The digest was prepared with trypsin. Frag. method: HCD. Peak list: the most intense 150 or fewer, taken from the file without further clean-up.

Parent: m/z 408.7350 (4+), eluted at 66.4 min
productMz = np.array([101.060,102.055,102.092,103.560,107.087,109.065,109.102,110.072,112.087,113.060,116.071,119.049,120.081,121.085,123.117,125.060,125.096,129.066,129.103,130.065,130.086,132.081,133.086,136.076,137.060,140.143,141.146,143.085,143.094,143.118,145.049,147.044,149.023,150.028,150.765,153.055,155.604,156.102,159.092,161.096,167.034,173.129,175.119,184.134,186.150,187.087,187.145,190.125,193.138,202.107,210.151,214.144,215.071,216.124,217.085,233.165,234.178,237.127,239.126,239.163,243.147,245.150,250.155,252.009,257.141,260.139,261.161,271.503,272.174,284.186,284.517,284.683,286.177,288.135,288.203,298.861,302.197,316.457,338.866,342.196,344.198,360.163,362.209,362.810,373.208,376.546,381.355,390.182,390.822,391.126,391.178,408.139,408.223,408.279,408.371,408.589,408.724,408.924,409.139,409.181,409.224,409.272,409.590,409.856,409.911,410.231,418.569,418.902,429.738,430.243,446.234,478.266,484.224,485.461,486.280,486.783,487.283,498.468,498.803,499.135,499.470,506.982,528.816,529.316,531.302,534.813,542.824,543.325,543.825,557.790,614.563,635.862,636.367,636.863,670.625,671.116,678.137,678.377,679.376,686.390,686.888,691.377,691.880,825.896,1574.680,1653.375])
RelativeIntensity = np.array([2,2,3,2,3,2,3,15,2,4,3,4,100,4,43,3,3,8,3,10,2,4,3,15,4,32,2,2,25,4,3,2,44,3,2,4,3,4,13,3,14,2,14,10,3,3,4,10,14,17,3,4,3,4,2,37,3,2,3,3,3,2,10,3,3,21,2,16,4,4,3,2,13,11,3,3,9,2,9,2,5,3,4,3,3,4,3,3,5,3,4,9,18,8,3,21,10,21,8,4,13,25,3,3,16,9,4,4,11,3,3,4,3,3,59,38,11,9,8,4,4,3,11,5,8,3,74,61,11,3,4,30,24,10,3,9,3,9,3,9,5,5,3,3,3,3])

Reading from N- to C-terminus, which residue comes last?
Arginine (R)

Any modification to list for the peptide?
None.

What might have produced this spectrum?
1. FLTWILNRYHIR	almost certain

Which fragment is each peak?
imm(H) at 110.072, imm(R-NH3) at 112.087, imm(F) at 120.081, imm(F) isotope at 121.085, imm(Y) at 136.076, imm(W) at 159.092, y1 at 175.119, a2 at 233.165, b2-H2O at 243.147, internal TW-CO at 260.139, b2 at 261.161, internal TW at 288.135, y2 at 288.203, b3-H2O at 344.198, b3 at 362.209, y6++ at 429.738, y6++ isotope at 430.243, y7++ at 486.280, y7++ isotope at 486.783, y7++ 2nd isotope at 487.283, y8++ at 542.824, y8++ isotope at 543.325, y8++ 2nd isotope at 543.825, y9++ at 635.862, y9++ isotope at 636.367, y9++ 2nd isotope at 636.863, y10++ at 686.390, y10++ isotope at 686.888

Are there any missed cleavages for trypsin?
1 altogether: after R8.